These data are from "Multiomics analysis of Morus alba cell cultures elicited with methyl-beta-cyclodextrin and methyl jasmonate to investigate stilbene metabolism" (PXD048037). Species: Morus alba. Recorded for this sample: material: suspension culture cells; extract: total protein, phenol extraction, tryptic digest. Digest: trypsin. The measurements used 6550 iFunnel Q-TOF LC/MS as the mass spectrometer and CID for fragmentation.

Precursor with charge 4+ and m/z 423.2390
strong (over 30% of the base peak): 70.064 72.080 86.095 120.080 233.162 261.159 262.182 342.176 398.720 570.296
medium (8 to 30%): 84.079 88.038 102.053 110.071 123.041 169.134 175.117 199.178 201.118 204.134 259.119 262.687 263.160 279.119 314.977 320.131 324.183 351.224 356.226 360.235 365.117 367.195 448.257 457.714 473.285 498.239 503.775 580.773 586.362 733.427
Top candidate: LLQPVDEVLNEHKR - 90%
Elemental formula: C74H124N22O23; Theoretical neutral mass: 1688.9210 Da; Explained intensity: 52%; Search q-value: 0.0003; Source protein: Branchpoint-bridging protein (L484_015498, W9RS15)
Assigned peaks:
imm L/I 86.095
imm P 70.064
y_9^2 570.296
imm V 72.080
y_6^2 398.720
y_5^2 342.176
a_2 199.178
imm H 110.071
y_7^2 448.257
imm D 88.038
y_1 175.117
imm K-17 84.079
imm E 102.053
y_8-18^2 503.775